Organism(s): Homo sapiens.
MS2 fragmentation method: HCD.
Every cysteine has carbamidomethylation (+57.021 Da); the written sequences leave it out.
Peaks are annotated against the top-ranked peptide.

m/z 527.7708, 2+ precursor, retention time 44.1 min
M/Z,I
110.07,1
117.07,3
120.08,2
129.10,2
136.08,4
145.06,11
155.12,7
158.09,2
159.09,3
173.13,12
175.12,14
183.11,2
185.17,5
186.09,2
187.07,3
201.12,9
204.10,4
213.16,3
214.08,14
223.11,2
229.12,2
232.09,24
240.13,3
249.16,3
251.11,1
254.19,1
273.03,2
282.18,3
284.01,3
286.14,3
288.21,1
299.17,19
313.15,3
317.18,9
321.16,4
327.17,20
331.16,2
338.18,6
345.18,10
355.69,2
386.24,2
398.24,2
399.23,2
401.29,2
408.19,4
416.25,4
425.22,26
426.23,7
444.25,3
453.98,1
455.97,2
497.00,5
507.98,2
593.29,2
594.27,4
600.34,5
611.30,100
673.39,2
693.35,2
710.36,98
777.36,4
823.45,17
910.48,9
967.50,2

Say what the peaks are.
117.07: a2; 136.08: Imm-Y; 145.06: b2; 158.09: y1-NH3; 159.09: Imm-W; 173.13: SI-CO internal; 175.12: y1; 183.11: SI-H2O internal; 185.17: IV-CO internal; 201.12: SI internal; 204.10: a3; 213.16: IV internal; 214.08: b3-H2O; 223.11: SY-CO internal; 232.09: b3; 251.11: SY internal; 317.18: a4; 321.16: y2-NH3; 327.17: b4-H2O; 338.18: y2; 345.18: b4; 355.69: y5++; 408.19: y3-NH3; 416.25: a5; 425.22: y3; 444.25: b5; 593.29: y4-H2O; 594.27: y4-NH3; 611.30: y4; 710.36: y5; 823.45: y6; 910.48: y7; 967.50: y8

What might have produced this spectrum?
SGSIVWSYR [near certain, 99%]

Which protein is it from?
Protein FAM234B (FAM234B, A2RU67), residues 464 to 472.